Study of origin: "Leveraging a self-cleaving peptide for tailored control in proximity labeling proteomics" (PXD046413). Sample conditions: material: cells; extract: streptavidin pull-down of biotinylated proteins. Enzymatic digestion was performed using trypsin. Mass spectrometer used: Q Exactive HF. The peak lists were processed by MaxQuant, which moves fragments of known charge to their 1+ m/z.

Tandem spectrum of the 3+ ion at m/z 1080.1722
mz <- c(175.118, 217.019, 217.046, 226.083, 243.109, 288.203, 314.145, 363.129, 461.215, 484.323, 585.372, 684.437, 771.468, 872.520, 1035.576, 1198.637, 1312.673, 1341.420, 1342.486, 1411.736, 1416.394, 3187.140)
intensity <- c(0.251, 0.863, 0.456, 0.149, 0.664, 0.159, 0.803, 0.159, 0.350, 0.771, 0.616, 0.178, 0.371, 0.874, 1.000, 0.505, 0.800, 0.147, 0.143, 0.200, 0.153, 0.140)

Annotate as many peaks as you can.
175.118 = y1, 288.203 = y2, 484.323 = y4, 585.372 = y5, 684.437 = y6, 771.468 = y7, 872.520 = y8, 1035.576 = y9, 1198.637 = y10, 1312.673 = y11, 1411.736 = y12, 243.109 = b2, 314.145 = b3, 461.215 = b4, 226.083 = b2-NH3, 363.129 = internal M(ox)NT

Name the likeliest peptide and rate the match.
NQAFIEM(ox)NTEEAANTM(ox)VNYYTSVTPVLR (99%)

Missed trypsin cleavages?
No.

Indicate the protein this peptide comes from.
Polypyrimidine tract-binding protein 1 (PTBP1, P26599), residues 95 to 122.

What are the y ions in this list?
y1, y2, y4, y5, y6, y7, y8, y9, y10, y11 and y12.

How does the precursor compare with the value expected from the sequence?
The mass error is -0.3 ppm, as the calculated m/z is 1080.1726.